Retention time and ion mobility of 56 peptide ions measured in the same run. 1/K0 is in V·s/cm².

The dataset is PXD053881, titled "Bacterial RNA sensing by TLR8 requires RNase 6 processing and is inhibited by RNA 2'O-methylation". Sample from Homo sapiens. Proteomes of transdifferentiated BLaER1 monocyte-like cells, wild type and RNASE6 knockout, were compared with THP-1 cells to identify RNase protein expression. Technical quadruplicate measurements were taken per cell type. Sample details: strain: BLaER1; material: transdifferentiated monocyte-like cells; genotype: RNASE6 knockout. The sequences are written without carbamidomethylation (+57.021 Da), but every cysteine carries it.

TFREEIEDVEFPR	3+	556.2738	62.4	0.836
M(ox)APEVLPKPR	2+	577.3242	17.8	0.916
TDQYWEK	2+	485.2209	16.8	0.817
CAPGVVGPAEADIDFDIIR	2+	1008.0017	82.6	1.161
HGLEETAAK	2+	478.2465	2.7	0.803
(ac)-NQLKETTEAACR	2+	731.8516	21.8	0.990
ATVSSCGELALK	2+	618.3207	31.3	0.925
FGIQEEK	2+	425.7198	17.1	0.789
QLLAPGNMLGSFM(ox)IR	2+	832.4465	84.3	1.065
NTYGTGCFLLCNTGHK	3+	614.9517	45.7	0.870
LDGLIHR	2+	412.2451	16.1	0.760
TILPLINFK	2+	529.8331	79.8	0.855
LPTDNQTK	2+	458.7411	6.7	0.796
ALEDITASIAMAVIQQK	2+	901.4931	90.2	1.225
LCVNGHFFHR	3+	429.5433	28.9	0.734
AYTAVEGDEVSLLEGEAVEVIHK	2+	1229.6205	84.2	1.380
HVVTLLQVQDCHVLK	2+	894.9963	49.7	1.180
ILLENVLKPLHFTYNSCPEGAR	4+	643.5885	78.5	0.890
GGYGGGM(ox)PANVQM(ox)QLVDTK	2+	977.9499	40.4	1.125
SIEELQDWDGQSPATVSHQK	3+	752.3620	52.6	0.928
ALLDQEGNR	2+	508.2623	15.9	0.826
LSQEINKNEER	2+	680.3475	7.2	0.994
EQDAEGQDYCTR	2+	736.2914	8.7	0.954
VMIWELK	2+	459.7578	65.7	0.815
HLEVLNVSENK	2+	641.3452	27.5	0.918
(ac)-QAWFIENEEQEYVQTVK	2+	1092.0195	82.3	1.216
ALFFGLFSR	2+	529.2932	87.2	0.879
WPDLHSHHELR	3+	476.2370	23.3	0.778
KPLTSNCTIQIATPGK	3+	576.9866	34.9	0.914
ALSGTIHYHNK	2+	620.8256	7.7	0.957
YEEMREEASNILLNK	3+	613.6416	51.5	0.860
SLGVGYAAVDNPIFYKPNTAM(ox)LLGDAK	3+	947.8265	81.2	1.019
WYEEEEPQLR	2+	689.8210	42.8	0.971
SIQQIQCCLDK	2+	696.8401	38.4	0.961
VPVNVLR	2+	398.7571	27.0	0.773
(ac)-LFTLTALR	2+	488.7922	86.8	0.841
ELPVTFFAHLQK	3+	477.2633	72.6	0.806
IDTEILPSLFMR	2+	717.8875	86.7	0.979
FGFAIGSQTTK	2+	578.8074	49.1	0.922
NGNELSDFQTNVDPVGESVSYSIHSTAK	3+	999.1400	70.6	1.057
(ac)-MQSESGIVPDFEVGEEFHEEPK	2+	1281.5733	81.6	1.322
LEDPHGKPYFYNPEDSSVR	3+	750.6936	40.0	0.927
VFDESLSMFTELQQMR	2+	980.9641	87.2	1.151
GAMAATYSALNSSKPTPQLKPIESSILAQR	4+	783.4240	69.7	0.999
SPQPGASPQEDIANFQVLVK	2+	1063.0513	76.6	1.199
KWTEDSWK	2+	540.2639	20.3	0.881
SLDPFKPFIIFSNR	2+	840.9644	85.3	1.086
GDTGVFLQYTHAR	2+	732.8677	44.3	1.052
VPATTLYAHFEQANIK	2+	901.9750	57.4	1.166
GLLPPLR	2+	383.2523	52.2	0.738
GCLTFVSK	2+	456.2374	29.2	0.799
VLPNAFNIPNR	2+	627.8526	57.9	0.912
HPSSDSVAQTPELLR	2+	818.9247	35.5	1.072
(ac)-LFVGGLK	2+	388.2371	68.9	0.744
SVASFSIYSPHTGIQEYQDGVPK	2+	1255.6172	66.1	1.328
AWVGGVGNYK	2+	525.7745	34.8	0.860